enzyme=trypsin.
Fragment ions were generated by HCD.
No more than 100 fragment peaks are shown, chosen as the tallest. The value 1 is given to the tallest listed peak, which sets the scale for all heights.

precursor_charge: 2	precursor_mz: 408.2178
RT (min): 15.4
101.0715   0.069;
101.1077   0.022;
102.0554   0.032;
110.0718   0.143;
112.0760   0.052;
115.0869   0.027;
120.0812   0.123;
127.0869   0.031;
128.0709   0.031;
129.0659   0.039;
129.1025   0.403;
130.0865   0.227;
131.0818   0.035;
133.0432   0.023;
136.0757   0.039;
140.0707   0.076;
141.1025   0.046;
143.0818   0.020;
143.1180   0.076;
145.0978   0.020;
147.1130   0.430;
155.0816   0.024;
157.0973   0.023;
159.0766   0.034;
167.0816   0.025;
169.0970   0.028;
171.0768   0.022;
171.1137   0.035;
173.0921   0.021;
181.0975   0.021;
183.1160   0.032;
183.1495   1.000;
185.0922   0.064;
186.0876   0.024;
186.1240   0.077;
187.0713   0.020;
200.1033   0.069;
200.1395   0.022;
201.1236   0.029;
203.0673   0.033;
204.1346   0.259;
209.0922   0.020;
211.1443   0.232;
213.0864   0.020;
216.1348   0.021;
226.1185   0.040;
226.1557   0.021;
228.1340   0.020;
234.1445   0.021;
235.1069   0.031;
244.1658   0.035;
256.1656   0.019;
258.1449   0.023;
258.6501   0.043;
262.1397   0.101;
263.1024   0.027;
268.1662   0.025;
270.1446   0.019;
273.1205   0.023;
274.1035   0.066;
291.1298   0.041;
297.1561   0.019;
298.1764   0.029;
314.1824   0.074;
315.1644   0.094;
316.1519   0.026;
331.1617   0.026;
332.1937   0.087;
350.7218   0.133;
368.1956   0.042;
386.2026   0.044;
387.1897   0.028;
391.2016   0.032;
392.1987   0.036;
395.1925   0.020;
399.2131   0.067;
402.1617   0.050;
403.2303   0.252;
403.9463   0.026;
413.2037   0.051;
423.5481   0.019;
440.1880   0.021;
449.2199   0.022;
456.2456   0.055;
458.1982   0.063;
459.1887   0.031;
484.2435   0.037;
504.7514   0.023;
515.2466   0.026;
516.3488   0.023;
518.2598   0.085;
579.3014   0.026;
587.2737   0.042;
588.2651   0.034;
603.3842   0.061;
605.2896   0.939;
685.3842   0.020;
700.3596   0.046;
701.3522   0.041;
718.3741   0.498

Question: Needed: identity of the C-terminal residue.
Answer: K (lysine).

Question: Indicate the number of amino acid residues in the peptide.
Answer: 8 residues long.

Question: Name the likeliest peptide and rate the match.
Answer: PLSDAQGK, 0.99

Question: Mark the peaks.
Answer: 101.0715 imm(Q), 101.1077 imm(K), 129.1025 y1-H2O, 130.0865 y1-NH3, 147.1130 y1, 159.0766 int(DA-CO), 183.1495 a2, 186.0876 int(QG), 186.1240 y2-H2O, 187.0713 int(DA), 200.1033 int(AQ), 201.1236 int(LS), 203.0673 int(SD), 204.1346 y2, 211.1443 b2, 274.1035 int(SDA), 298.1764 b3, 314.1824 y3-H2O, 315.1644 y3-NH3, 316.1519 int(LSD), 332.1937 y3, 386.2026 y4-NH3, 387.1897 int(LSDA), 395.1925 b4-H2O, 399.2131 p-H2O^2+, 402.1617 int(SDAQ), 403.2303 y4, 413.2037 b4, 456.2456 a5, 484.2435 b5, 518.2598 y5, 587.2737 y6-H2O, 588.2651 y6-NH3, 605.2896 y6, 700.3596 y7-H2O, 701.3522 y7-NH3, 718.3741 y7

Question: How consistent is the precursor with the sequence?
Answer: The deviation from the calculated m/z of 408.2165 is +3.1 ppm.

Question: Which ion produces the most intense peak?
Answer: For m/z 183.1495, the assignment is a2: the first 2 residues (PL), charge 1+, minus CO.

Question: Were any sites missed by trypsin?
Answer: The peptide contains none.